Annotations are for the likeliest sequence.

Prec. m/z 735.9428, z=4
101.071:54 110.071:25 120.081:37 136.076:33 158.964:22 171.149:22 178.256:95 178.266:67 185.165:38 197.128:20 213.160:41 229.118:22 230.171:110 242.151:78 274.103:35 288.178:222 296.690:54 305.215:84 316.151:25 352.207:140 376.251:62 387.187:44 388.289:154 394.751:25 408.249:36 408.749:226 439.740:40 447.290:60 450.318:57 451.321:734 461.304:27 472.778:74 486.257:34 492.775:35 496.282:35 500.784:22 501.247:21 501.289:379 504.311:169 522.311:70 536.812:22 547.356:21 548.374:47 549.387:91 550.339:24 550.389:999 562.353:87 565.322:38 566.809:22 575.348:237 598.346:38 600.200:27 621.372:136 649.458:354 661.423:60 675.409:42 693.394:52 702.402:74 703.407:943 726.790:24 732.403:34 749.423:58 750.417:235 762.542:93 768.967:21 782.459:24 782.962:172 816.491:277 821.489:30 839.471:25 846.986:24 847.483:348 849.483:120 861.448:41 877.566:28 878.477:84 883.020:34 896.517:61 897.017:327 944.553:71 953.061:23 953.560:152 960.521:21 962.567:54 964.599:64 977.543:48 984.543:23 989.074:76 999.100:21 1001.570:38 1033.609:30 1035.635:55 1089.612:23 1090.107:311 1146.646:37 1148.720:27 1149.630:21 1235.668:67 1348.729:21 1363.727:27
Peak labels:
ion	m/z
y2	550.389
b5	703.407
y1	451.321
y3	649.458
b11 2+	847.483
b12 2+	897.017
b16 2+	1090.107
b6	816.491
b4	575.348
GMK[TMTpro]E internal	750.417
b10 2+	782.962
b3	504.311
b13 2+	953.560
GMK[TMTpro] internal	621.372
y4	762.542
K[TMTpro]E internal	562.353
tag ion	305.215
QI internal	242.151
b14 2+	989.074
b7	944.553
y6	964.599
b1	376.251
b2	447.290
K[TMTpro]EV internal	661.423
y7	1035.635
imm Q	101.071
MK[TMTpro]E internal	693.394
LASD internal	387.187
a5	675.409
VL internal	213.160
b8	1001.570
VL-CO internal	185.165
b17 2+	1146.646
ASD internal	274.103
y5	877.566
y8	1148.720
SDL internal	316.151
b8-NH3	984.543
EV internal	229.118
y13 2+	999.100
a4	547.356
Sequence: [TMTpro]-AAGAQIQGMK[TMTpro]EVLASDLVVK[TMTpro] [99%]
Formula: C112[13C]21H229N27[15N]6O37S | Calculated monoisotopic mass: 2939.7299 Da | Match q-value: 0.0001 | Neutral mass: 2939.742 Da

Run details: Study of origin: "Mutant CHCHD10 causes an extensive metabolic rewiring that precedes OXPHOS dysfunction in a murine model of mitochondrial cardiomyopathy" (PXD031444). The sample was sourced from Mus musculus. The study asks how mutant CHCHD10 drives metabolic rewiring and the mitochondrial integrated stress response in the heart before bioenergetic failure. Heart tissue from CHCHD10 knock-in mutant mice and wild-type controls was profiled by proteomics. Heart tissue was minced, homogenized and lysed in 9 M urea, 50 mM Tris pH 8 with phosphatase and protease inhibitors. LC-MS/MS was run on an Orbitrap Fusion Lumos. Experimental condition: material: heart. Proteins were digested with trypsin. The mass spectrometer used was Orbitrap Fusion Lumos, with HCD as the fragmentation method.